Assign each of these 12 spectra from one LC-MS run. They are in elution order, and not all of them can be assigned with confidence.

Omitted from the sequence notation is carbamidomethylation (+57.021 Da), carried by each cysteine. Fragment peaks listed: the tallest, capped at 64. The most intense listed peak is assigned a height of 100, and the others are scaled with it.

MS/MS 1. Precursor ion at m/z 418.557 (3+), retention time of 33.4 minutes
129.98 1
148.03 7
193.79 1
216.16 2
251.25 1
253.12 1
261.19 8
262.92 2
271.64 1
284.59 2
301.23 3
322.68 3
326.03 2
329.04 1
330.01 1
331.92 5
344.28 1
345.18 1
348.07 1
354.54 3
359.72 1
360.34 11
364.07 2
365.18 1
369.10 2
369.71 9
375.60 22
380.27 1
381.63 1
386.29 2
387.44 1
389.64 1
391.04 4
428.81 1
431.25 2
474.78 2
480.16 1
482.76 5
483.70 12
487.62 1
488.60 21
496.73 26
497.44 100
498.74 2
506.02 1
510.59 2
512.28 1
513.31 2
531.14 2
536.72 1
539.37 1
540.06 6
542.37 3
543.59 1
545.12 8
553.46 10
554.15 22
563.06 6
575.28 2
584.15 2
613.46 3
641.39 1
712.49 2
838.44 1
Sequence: SGRIQAKN[+0.9840]HLE [0.98]
Matched peaks: 497.44: b9(2+) | 554.15: b10(2+) | 488.60: b9-H2O(2+) | 369.71: b10(3+) | 545.12: b10-H2O(2+) | 261.19: y2 | 148.03: y1 | 613.46: b6 | 301.23: b3 | 542.37: b5

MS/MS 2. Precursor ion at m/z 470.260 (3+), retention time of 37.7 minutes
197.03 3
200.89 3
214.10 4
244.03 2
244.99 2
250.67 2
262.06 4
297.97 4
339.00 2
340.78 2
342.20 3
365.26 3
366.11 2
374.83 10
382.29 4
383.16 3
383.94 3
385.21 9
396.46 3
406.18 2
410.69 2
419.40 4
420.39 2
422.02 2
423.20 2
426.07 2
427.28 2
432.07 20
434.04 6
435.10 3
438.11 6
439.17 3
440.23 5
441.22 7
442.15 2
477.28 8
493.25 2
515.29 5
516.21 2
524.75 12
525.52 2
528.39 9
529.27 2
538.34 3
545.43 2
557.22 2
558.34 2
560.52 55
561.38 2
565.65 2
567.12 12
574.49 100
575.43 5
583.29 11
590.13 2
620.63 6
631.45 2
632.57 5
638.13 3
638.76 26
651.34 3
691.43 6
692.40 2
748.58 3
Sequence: GRQDAPIRPGVKD [0.99]
Matched peaks: 574.49: b11(2+) | 638.76: b12(2+) | 524.75: b10(2+) | 528.39: b5 | 515.29: y5 | 262.06: y2 | 214.10: b2 | 342.20: b3 | 529.27: b5+i

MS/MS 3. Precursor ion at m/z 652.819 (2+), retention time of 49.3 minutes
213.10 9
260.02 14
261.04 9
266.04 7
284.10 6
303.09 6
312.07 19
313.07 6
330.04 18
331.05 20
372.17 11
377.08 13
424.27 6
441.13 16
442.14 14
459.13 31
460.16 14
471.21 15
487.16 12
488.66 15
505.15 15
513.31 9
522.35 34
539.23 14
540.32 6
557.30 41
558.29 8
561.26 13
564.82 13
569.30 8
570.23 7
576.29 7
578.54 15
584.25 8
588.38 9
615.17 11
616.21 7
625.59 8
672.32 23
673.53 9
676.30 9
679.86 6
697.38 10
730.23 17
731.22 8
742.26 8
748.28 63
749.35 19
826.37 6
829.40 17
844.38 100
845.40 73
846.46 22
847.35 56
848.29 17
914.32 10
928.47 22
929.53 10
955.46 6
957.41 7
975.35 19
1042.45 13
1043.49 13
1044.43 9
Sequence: SGDAQPADTAKIE at M+2 [0.90]
Matched peaks: 844.38: y8 | 522.35: y10(2+) | 459.13: b5 | 331.05: b4 | 730.23: y7-NH3 | 441.13: b5-H2O | 260.02: b3 | 539.23: b6-NH3 | 1043.49: y10 | 1042.45: b11 | 561.26: y5 | 372.17: y3-NH3 | 914.32: b10 | 676.30: y6 | 1044.43: y10+i | 731.22: y7-NH3+i | 742.26: b8 | 540.32: b6-NH3+i | 955.46: y9-NH3 | 303.09: a4

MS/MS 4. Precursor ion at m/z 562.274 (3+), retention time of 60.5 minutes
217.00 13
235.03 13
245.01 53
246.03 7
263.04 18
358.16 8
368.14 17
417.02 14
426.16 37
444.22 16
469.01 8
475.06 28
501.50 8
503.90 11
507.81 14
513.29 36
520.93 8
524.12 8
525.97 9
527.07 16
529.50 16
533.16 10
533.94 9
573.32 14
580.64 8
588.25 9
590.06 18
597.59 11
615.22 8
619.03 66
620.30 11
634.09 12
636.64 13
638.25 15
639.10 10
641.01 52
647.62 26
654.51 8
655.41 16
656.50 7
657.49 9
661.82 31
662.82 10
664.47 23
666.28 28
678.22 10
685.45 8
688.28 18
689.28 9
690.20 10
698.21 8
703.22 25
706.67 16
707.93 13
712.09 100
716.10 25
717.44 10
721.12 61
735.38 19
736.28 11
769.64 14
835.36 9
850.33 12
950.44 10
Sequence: FDTKKN[+0.9840]DFDSKLPE [0.98]
Matched peaks: 712.09: y12(2+) | 721.12: b12(2+) | 245.01: y2 | 426.16: b7(2+) | 513.29: y13(3+) or b13(3+) | 661.82: y11(2+) | 664.47: b11(2+) | 735.38: b6 | 688.28: y6 | 263.04: b2 | 368.14: b6(2+) | 769.64: y13(2+) or b13(2+) | 573.32: y5 | 235.03: a2 | 850.33: b7 | 620.30: b5 | 597.59: y10(2+) | 736.28: b6+i | 533.16: y9(2+) | 950.44: y8 | 689.28: y6+i | 835.36: y7 | 358.16: y3

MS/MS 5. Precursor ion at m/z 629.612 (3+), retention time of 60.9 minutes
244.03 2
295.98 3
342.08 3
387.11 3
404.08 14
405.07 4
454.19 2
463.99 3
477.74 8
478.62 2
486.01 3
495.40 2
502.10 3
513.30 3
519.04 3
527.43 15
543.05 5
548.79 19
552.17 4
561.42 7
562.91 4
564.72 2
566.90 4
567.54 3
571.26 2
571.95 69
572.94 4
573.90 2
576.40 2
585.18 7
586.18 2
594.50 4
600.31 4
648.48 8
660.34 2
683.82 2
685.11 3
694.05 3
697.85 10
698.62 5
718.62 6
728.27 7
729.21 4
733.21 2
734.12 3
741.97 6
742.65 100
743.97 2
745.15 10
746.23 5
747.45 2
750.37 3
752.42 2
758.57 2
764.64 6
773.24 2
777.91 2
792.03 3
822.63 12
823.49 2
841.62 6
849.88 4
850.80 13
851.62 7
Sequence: WGCPEDPSGRYQAGHVA [0.99]
Matched peaks: 742.65: y14(2+) | 571.95: y11(2+) or b10(2+) | 548.79: y15(3+) | 404.08: b3 | 850.80: y16(2+) | 822.63: y15(2+) | 745.15: b6 or y7 | 405.07: b3+i | 244.03: b2 | 454.19: y5

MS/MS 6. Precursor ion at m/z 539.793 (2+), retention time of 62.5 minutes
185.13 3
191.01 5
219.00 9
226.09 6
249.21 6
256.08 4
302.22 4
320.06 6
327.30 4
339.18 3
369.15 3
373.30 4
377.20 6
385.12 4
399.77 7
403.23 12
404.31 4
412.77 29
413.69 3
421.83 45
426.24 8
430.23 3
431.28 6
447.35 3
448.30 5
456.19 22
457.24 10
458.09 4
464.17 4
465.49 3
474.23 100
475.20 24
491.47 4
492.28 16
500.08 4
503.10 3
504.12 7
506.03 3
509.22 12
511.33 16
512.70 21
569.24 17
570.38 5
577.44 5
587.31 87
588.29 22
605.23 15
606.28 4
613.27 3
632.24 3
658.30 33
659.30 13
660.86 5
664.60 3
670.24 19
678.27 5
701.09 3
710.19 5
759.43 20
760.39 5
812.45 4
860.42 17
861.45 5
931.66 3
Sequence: FATTALPKTE [0.99]
Matched peaks: 474.23: y4 | 587.31: y5 | 421.83: y8-H2O(2+) | 658.30: y6 | 475.20: y4+i | 588.29: y5+i | 456.19: y4-H2O | 759.43: y7 | 860.42: y8 | 569.24: y5-H2O | 492.28: b5 | 605.23: b6 | 659.30: y6+i | 403.23: b4-H2O | 219.00: b2 | 320.06: b3 | 377.20: y3 | 249.21: y2 | 861.45: y8+i | 191.01: a2 | 760.39: y7+i | 570.38: y5-H2O+i | 302.22: b3-H2O | 812.45: b8-H2O | 404.31: b4-H2O+i | 606.28: b6+i | 464.17: a5

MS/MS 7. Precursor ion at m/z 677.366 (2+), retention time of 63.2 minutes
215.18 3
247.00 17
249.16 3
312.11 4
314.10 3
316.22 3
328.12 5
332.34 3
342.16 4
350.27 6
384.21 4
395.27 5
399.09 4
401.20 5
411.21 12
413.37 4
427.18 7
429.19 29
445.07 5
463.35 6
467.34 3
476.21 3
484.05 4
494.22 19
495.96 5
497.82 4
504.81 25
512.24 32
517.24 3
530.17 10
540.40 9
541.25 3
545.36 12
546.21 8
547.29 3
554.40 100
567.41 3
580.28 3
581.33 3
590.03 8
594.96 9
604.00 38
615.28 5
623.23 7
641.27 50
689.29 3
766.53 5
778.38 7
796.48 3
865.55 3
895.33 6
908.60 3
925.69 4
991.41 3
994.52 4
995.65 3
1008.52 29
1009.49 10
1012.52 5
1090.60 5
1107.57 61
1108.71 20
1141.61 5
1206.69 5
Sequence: LVESPKPEQVVE [0.99]
Matched peaks: 554.40: b10(2+) | 1107.57: b10 | 604.00: b11(2+) | 1008.52: b9 | 429.19: b4 | 504.81: b9(2+) | 1108.71: b10+i | 247.00: y2 | 411.21: b4-H2O | 545.36: b10-H2O(2+) | 1009.49: b9+i | 594.96: b11-H2O(2+) | 463.35: y8(2+) | 1090.60: b10-NH3 | 1206.69: b11 | 401.20: a4 | 328.12: y3-H2O | 1012.52: y9 | 1141.61: y10 | 342.16: b3 | 994.52: y9-H2O | 991.41: b9-NH3 | 314.10: a3 | 995.65: y9-H2O+i

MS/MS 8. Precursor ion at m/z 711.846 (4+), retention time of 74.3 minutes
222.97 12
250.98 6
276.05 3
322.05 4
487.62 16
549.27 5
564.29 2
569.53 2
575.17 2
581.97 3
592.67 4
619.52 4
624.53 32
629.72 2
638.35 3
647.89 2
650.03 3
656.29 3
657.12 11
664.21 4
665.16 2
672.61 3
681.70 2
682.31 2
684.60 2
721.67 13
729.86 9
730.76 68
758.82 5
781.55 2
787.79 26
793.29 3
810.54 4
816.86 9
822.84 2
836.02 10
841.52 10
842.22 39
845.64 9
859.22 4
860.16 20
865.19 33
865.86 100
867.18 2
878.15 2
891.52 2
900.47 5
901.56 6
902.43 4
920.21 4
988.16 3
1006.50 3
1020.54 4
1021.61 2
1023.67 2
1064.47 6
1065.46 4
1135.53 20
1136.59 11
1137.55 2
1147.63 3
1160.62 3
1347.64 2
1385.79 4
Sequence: SYAYSLRNSLDDPN[+0.9840]LKDKVDASDKE [0.65] / SYAYSLRNSLDDPNLKDKVDASDKE at M+1 [0.30]
Either deamidation, or the instrument picked a heavier isotope.
Matched peaks (top candidate): 865.86: y23(3+) | 730.76: y13(2+) | 842.22: y22(3+) | 624.53: y11(2+) | 787.79: y14(2+) or y21(3+) | 487.62: y13(3+) | 222.97: a2 | 841.52: b7 | 845.64: y15(2+) | 250.98: b2 | 549.27: y5 | 1385.79: b12 | 664.21: y6 | 322.05: b3 | 276.05: y2 | 1006.50: y9 | 891.52: y8 | 665.16: y6+i

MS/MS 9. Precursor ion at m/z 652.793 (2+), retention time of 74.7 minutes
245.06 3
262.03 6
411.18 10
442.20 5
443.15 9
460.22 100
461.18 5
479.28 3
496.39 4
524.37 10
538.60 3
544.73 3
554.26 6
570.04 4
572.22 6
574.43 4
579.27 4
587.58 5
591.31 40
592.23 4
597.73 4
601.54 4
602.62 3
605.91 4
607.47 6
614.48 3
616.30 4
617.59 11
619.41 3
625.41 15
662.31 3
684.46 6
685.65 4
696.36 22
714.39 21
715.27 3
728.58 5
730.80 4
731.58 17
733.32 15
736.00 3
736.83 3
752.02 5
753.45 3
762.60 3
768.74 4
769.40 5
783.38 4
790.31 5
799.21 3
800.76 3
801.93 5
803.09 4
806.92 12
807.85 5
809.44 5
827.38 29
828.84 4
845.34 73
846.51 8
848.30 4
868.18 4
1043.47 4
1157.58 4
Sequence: SLGADGAAAMPTNE [0.90]
Matched peaks: 460.22: y4 | 845.34: b10 | 591.31: y5 | 827.38: b10-H2O | 696.36: b9-H2O | 714.39: b9 | 625.41: b8-H2O | 733.32: y7 | 443.15: y4-NH3 | 846.51: b10+i | 554.26: b7-H2O | 572.22: b7 | 262.03: y2 | 461.18: y4+i | 442.20: y4-H2O | 1157.58: b13 | 1043.47: b12 | 592.23: y5+i | 245.06: y2-NH3 | 662.31: y6

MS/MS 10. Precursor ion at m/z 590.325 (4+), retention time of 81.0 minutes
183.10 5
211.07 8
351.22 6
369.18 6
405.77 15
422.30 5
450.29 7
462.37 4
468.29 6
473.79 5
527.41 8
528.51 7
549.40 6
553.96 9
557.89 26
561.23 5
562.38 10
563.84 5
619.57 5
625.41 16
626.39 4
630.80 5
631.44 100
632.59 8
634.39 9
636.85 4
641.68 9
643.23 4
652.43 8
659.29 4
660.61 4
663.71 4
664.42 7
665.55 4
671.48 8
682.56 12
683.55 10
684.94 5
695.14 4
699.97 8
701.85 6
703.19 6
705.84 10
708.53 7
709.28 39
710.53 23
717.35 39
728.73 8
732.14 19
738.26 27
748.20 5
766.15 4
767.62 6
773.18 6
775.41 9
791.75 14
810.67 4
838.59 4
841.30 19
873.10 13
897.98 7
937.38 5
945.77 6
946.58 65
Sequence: [+26.0157]-LATGVPIVYHLDKDGKYVSKE [0.75] / another sequence or form [0.25]
Matched peaks: 631.44: y16(3+) | 717.35: b13(2+) | 841.30: y14(2+) | 625.41: y5 | 405.77: y7(2+) | 791.75: y13(2+) | 775.41: b14(2+) | 641.68: y11(2+) | 527.41: y9(2+) | 211.07: b2 | 450.29: b5-H2O | 468.29: b5 | 369.18: b4 | 351.22: b4-H2O | 183.10: a2 | 462.37: y4 | 626.39: y5+i

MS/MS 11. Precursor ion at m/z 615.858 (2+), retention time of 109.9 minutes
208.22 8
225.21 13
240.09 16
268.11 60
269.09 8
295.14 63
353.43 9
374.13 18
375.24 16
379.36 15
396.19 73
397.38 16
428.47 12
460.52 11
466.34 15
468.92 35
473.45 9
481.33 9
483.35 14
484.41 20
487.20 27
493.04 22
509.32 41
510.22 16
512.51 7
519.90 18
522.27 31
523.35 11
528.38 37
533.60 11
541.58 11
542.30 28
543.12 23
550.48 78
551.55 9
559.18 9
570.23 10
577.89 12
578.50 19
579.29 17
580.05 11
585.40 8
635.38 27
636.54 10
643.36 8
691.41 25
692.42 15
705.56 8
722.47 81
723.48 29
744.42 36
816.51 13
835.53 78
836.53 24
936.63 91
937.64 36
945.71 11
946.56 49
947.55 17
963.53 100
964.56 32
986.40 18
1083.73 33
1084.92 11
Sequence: [+26.0157]-IQQLSLKVFE [0.60] / another sequence or form [0.40]
Matched peaks: 963.53: y8 | 936.63: b8 | 722.47: y6 | 835.53: y7 | 396.19: b3 | 295.14: y2 | 268.11: b2 | 509.32: b4 | 937.64: b8+i | 468.92: b8(2+) | 1083.73: b9 | 964.56: y8+i | 522.27: y4 | 723.48: y6+i | 635.38: y5 | 691.41: b6-H2O | 836.53: y7+i | 397.38: b3+i | 510.22: b4+i | 240.09: a2 | 523.35: y4+i | 1084.92: b9+i | 636.54: y5+i | 481.33: a4 | 705.56: y6-NH3

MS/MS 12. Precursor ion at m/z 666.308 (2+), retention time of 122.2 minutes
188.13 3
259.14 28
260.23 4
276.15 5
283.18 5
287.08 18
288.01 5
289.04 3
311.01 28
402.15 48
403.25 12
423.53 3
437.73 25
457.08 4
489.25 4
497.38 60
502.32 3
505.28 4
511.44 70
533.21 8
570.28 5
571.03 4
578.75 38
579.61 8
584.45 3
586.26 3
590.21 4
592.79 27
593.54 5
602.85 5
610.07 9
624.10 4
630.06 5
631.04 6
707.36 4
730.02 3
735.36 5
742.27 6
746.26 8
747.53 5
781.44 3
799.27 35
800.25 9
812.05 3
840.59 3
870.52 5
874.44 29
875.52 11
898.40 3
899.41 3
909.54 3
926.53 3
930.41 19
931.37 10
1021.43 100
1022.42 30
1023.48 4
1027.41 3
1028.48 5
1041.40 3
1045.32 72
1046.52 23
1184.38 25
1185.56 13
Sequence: [+26.0157]-LFDMGRQFYE [0.80] / another sequence or form [0.20]
Matched peaks: 1021.43: b8 | 1045.32: y8 | 511.44: b8(2+) | 402.15: b3 | 799.27: y6 | 1022.42: b8+i | 874.44: b7 | 259.14: a2 | 311.01: y2 | 592.79: b9(2+) | 1184.38: b9 | 437.73: b7(2+) | 1046.52: y8+i | 930.41: y7 | 287.08: b2 | 1185.56: b9+i | 403.25: b3+i | 875.52: b7+i | 931.37: y7+i | 800.25: y6+i | 746.26: b6 | 533.21: b4 | 742.27: y5 | 590.21: b5 | 505.28: a4 | 1027.41: y8-H2O | 586.26: y4

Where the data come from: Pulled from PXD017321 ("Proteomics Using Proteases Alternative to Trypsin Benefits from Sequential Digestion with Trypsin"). The material is from Schizosaccharomyces pombe OY26. Acquisition: CID on LTQ Orbitrap Elite. Fragment masses are of low resolution, good to about 0.5 m/z.